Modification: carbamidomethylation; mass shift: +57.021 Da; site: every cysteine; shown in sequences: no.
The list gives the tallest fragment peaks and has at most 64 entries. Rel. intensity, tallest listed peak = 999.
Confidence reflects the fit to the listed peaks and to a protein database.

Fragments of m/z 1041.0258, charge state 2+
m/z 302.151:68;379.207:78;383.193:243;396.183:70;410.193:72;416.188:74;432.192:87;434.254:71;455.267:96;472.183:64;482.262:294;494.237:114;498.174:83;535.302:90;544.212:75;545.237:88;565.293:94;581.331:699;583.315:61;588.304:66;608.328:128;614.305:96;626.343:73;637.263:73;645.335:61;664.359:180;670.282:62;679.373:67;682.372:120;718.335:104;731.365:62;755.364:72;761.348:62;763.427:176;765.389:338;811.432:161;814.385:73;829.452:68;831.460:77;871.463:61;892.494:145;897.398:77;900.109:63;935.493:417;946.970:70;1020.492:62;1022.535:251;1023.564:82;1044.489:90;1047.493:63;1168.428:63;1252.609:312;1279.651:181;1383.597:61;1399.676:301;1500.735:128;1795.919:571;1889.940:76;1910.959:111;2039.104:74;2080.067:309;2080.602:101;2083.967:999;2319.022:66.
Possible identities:
  VADPVVTFCETVVETSSLK | secure
Modifications: only the fixed ones
Calculated mass: 2080.0398 Da
Precursor error: -1.3 ppm
Intensity explained: 38%
Bond coverage: 11 of 18
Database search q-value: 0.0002
Organism: Homo sapiens
Precursor neutral mass: 2080.037 Da
Residues the ladder does not order: V1-A2, C9-V12, S16-K19
Annotation: 383.193 b4; 434.254 y4; 482.262 b5; 535.302 y5; 581.331 b6; 664.359 y6; 682.372 b7; 763.427 y7; 811.432 b8-H2O; 829.452 b8; 946.970 y17-H2O++; 1252.609 y11; 1399.676 y12; 1500.735 y13; 1795.919 y16; 1910.959 y17

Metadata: The specimen is from Homo sapiens. Enzyme: trypsin. The mass spectrometer used for acquisition was timsTOF Pro. Peaks come from MaxQuant's processed lists, in which most multiply charged fragments are given as 1+.